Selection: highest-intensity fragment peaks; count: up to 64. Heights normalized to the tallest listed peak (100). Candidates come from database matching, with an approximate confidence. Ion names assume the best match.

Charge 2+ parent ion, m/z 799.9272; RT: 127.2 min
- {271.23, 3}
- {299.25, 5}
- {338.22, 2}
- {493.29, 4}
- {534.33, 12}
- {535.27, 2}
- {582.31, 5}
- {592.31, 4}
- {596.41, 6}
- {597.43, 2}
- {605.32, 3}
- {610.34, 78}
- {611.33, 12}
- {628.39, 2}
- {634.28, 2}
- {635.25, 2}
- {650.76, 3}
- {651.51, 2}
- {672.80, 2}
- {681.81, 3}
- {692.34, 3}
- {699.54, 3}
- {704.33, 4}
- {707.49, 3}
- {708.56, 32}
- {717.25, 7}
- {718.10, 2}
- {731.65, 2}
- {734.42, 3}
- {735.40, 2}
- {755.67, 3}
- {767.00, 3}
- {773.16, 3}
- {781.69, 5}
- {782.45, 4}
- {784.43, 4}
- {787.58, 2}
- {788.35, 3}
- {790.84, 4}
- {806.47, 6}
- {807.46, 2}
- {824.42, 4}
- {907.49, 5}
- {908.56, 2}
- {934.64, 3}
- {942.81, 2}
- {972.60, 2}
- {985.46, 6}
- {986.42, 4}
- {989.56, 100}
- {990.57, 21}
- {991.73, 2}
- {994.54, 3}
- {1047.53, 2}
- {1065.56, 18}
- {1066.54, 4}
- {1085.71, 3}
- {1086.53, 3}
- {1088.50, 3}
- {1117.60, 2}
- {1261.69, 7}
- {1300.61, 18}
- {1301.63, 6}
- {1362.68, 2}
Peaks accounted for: 338.22 = y3 +TAF | 534.33 = y5 +PV | 605.32 = y6 +A | 692.34 = y7 +S | 989.56 = y10 +PVT | 1300.61 = y13 +PDV | 299.25 = b4 | 610.34 = b7 +PDV | 707.49 = b8 +P | 806.47 = b9 +V | 907.49 = b10 +T | 994.54 = b11 +S | 1065.56 = b12 +A | 1261.69 = b14 +PV | 1362.68 = b15 +T | 493.29 = b6-18 | 592.31 = b7-18 | 1047.53 = b12-18 | 271.23 = a4 | 582.31 = a7 | 535.27 = y5 M+1 | 611.33 = b7 M+1 | 807.46 = b9 M+1 | 908.56 = b10 M+1 | 990.57 = y10 M+1 | 1066.54 = b12 M+1 | 1301.63 = y13 M+1
Ranked matches:
1) AGGLPDVPVTSAPVTAF | 99%
Modifications: none
Share of listed intensity explained: 70%
Bonds covered: 9 of 16
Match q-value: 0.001
From protein: Growth arrest-specific protein 6 (GAS6, Q14393)
Position in protein: 623-639
Taxon: Homo sapiens
Stretches of unproven order: A1-L4, P5-V7, P13-V14, A16-F17

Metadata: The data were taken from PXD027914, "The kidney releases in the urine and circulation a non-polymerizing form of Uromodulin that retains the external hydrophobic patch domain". Source organism: Homo sapiens. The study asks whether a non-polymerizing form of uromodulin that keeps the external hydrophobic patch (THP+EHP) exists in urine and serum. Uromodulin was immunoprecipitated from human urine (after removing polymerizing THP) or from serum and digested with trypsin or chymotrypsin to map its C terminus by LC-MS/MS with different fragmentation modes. Experimental condition: method: Orbitrap Fusion Lumos, chymotrypsin digest, CID. The protease used was chymotrypsin. Fragmentation technique: CID. The fragment scans are low resolution (about ±0.5 m/z).